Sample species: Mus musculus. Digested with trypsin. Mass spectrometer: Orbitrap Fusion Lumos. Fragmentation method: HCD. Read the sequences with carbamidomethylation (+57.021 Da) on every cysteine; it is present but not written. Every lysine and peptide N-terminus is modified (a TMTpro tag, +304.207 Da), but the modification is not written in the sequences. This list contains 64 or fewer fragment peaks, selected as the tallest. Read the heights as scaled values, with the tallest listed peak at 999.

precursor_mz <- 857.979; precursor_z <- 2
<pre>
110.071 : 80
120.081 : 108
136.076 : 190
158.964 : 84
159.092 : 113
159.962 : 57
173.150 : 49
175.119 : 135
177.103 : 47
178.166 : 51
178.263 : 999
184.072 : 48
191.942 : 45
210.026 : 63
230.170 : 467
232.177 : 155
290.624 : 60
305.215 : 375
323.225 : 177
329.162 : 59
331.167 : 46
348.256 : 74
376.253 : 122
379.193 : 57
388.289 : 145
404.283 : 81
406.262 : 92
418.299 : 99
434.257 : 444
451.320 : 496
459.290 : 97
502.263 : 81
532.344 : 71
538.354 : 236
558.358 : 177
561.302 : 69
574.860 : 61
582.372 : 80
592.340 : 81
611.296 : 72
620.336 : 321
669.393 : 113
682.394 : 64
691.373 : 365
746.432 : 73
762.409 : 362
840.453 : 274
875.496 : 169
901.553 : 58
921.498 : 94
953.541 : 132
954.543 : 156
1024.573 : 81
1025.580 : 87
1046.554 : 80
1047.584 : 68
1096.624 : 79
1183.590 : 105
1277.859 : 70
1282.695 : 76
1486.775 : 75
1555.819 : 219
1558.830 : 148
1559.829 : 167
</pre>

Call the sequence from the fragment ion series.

Since the precursor at m/z 857.979 has charge 2+, its neutral mass is 1713.943 Da.

y series read C-terminus first; origin at water plus a proton (19.018):
y1 451.320: +432.302 = K(+304.21)
y2 538.354: +87.034 = S
y3 669.393: +131.039 = M
y5 840.453: +171.060 = maybe G + N; order not shown
y6 953.541: +113.088 = L/I
y7 1024.573: +71.032 = A
The whole peptide (MH+) lies 690.38 above the last y ion, matching a gap (residues unknown)

b series, reading in from the N-terminus, initial value a proton (1.007):
b1 434.257: +433.250 = E with the terminal +304.21
b2 620.336: +186.079 = W
b3 691.373: +71.037 = A
b4 762.409: +71.036 = A
b5 875.496: +113.087 = L/I
b7 1046.554: +171.058 = maybe G + N; order not shown
MH+ - H2O - last b ion: 650.39 = a gap (residues unknown)

That gives EWAAL[171.058]MSK; these steps do not settle the rest. Leu and Ile weigh the same, so both are written L.

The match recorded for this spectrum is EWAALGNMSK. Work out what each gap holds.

GN weighs 171.064, for the gap of 171.058.
Peptide mass: 1713.937 Da (calculated).

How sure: near certain
Peak identities: 159.092 is immonium W; 305.215 is whole tag; 329.162 is internal WAA; 406.262 is a1; 434.257 is b1; 451.320 is y1; 538.354 is y2; 592.340 is a2; 620.336 is b2; 669.393 is y3; 691.373 is b3; 762.409 is b4; 840.453 is y5; 875.496 is b5; 953.541 is y6; 954.543 is y6 isotope; 1024.573 is y7; 1025.580 is y7 isotope; 1046.554 is b7